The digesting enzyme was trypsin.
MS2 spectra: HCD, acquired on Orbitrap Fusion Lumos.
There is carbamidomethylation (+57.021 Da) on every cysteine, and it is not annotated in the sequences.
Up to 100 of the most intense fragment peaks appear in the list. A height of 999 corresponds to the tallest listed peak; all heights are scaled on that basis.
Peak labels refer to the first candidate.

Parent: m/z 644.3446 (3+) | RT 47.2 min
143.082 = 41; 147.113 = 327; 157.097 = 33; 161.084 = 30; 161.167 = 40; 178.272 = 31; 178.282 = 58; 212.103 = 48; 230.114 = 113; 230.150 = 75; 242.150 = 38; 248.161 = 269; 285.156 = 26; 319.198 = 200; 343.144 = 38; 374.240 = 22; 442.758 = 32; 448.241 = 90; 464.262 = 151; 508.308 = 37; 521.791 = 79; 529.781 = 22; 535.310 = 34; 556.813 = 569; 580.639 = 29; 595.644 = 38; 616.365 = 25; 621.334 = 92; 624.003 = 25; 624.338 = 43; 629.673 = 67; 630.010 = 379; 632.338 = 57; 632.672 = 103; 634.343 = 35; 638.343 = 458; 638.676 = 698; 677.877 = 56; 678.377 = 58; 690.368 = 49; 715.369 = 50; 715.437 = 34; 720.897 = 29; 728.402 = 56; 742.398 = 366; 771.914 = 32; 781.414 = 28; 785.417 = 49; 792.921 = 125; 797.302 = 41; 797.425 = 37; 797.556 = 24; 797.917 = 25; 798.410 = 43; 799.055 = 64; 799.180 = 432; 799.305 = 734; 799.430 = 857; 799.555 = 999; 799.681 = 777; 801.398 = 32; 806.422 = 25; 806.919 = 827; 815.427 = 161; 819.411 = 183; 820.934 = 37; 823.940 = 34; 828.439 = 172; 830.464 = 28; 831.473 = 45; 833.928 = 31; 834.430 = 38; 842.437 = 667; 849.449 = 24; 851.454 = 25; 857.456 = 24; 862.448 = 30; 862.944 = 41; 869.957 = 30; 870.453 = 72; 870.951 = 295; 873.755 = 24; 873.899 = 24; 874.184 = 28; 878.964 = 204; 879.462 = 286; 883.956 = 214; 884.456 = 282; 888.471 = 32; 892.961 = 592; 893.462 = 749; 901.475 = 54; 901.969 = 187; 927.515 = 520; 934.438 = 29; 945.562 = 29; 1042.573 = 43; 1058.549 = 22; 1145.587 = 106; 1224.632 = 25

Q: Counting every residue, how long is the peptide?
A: It has 16 residues.

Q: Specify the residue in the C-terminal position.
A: Lysine, K.

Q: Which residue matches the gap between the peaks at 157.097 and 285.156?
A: With a residue mass of 128.059, glutamine (Q) matches the gap of 128.059.

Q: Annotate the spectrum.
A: 147.113 (y1) | 248.161 (y2) | 319.198 (y3) | 448.241 (y4) | 690.368 (y6) | 819.411 (y7) | 934.438 (y8) | 823.940 (y14^2) | 157.097 (b1) | 285.156 (b2) | 728.402 (b6) | 442.758 (b7^2) | 556.813 (b9^2) | 621.334 (b10^2) | 677.877 (b11^2) | 742.398 (b12^2) | 806.919 (b13^2) | 842.437 (b14^2) | 892.961 (b15^2) | 230.150 (y2-H2O) | 801.398 (y7-H2O) | 715.369 (y12-NH3^2) | 771.914 (y13-NH3^2) | 815.427 (y14-NH3^2) | 878.964 (y15-H2O^2) | 879.462 (y15-NH3^2) | 1224.632 (b10-NH3) | 797.917 (b13-H2O^2) | 798.410 (b13-NH3^2) | 833.928 (b14-NH3^2) | 883.956 (b15-H2O^2) | 884.456 (b15-NH3^2) | 638.343 (precursor-H2O^3) | 638.676 (precursor-NH3^3) | 678.377 (b11^2 iso1) | 834.430 (b14-NH3^2 iso1) | 893.462 (b15^2 iso1)

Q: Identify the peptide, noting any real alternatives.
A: [Carbamyl]-LQSLSRRLDELEEATK 0.90